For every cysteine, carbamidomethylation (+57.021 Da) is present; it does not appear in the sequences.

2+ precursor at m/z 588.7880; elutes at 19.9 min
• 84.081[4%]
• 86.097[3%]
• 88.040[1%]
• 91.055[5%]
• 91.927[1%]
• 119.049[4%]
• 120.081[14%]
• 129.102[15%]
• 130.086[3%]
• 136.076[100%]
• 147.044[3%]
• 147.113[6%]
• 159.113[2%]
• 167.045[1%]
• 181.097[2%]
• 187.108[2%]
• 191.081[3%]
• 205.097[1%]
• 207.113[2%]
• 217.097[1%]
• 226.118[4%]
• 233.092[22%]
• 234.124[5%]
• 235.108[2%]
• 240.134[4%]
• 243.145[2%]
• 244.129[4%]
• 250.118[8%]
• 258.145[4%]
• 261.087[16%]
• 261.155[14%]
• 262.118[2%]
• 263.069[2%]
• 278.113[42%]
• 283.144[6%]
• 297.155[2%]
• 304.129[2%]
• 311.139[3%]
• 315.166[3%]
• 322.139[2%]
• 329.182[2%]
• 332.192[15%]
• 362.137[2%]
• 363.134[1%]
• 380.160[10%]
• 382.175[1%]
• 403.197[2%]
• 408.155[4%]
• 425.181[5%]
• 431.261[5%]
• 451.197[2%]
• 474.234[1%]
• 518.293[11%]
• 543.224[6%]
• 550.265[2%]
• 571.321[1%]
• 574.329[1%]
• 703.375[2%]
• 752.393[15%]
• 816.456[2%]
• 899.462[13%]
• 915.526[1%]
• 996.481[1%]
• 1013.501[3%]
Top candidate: YNFYASVANK
Confidence: 99%
Modifications: none
Elemental formula: C55H77N13O16
Calculated mass: 1175.5611 Da
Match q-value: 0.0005
Protein match: Rubrerythrin (Cthe_0860, A3DDR5)
Protein's organism: Acetivibrio thermocellus
Fragment ions: 147.11 is y1, 261.16 is y2, 332.19 is y3, 431.26 is y4, 518.29 is y5, 752.39 is y7, 899.46 is y8, 1013.50 is y9, 278.11 is b2, 425.18 is b3, 129.10 is y1-H2O, 130.09 is y1-NH3, 243.15 is y2-H2O, 244.13 is y2-NH3, 315.17 is y3-NH3, 571.32 is y6-H2O, 996.48 is y9-NH3, 261.09 is b2-NH3, 408.16 is b3-NH3, 250.12 is a2, 159.11 is internal SV-CO, 187.11 is internal SV, 207.11 is internal YA-CO, 234.12 is internal NF-CO, 235.11 is internal YA, 240.13 is internal ASV-H2O, 258.15 is internal ASV, 262.12 is internal NF, 283.14 is internal FY-CO, 304.13 is internal YAS-H2O, 311.14 is internal FY, 322.14 is internal YAS, 329.18 is internal ASVA, 382.18 is internal FYA, 84.08 is Imm-K-NH3, 120.08 is Imm-F, 136.08 is Imm-Y

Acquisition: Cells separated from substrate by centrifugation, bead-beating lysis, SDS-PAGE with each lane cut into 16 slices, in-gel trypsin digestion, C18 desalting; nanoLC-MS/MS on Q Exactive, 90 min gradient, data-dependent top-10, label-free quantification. Sample conditions: organism: SEM1b microbial consortium (Ruminiclostridium thermocellum, Coprothermobacter proteolyticus, Methanothermobacter thermautotrophicus and others); material: cells from culture; medium: spruce cellulose medium; time: 13 h. The protein sample was treated with trypsin for digestion. Note that the data were acquired on Q Exactive with HCD fragmentation.